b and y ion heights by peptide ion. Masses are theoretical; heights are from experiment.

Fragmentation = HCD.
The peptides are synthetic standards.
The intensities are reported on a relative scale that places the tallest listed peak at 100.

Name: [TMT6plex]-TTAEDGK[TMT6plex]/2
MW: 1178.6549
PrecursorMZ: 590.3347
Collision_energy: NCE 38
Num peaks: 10
331.218 25 b1
376.276 15 y1
432.266 19 b2
433.297 100 y2
503.303 12 b3
548.324 20 y3
677.367 13 y4
747.372 62 b5
748.404 44 y5
849.452 30 y6

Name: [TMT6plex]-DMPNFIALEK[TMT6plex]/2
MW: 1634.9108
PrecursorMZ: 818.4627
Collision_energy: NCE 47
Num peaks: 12
345.197 100 b1
376.276 16 y1
476.238 21 b2
505.318 7 y2
573.290 3 b3
618.402 4 y3
687.333 12 b4
689.440 6 y4
802.524 1 y5
834.402 7 b5
947.486 2 b6
1018.523 1 b7

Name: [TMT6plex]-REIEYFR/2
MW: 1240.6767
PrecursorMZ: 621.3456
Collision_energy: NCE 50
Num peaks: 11
175.119 100 y1
322.187 19 y2
379.224 14 b4++
386.271 17 b1
485.251 14 y3
515.314 9 b2
614.293 5 y4
628.398 4 b3
727.377 7 y5
757.441 10 b4
856.420 5 y6

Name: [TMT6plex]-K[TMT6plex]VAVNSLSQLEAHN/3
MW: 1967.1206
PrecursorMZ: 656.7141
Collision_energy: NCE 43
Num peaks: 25
133.061 6 y1
270.120 44 y2
292.145 2 y5++
294.218 19 b1++
341.157 11 y3
343.752 20 b2++
379.270 42 b3++
428.805 25 b4++
470.199 3 y4
485.826 64 b5++
529.342 100 b6++
583.283 1 y5
585.884 35 b7++
587.428 14 b1
629.400 34 b8++
686.497 6 b2
693.429 19 b9++
749.971 2 b10++
757.534 8 b3
856.602 6 b4
970.645 7 b5
1057.677 6 b6
1170.761 3 b7
1257.793 3 b8
1385.852 1 b9

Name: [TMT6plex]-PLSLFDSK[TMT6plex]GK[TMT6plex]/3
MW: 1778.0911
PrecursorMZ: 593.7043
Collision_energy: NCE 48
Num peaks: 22
327.223 14 b1
376.276 59 y1
395.781 6 y3++
433.297 100 y2
439.297 86 y4++
440.307 76 b2
496.811 7 y5++
527.339 96 b3
570.345 8 y6++
626.887 7 y7++
640.423 32 b4
670.403 17 y8++
726.945 4 y9++
787.492 14 b5
790.555 6 y3
877.587 21 y4
902.518 39 b6
989.551 6 b7
992.614 10 y5
1139.682 10 y6
1252.767 4 y7
1339.799 3 y8

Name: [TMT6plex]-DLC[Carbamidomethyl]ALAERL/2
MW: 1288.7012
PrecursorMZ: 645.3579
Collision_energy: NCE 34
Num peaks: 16
132.102 9 y1
288.203 57 y2
345.197 100 b1
417.246 5 y3
458.281 26 b2
488.283 13 y4
579.811 66 b8++
601.367 12 y5
618.312 33 b3
672.404 15 y6
689.349 80 b4
802.433 54 b5
832.435 27 y7
873.470 34 b6
945.519 46 y8
1002.513 28 b7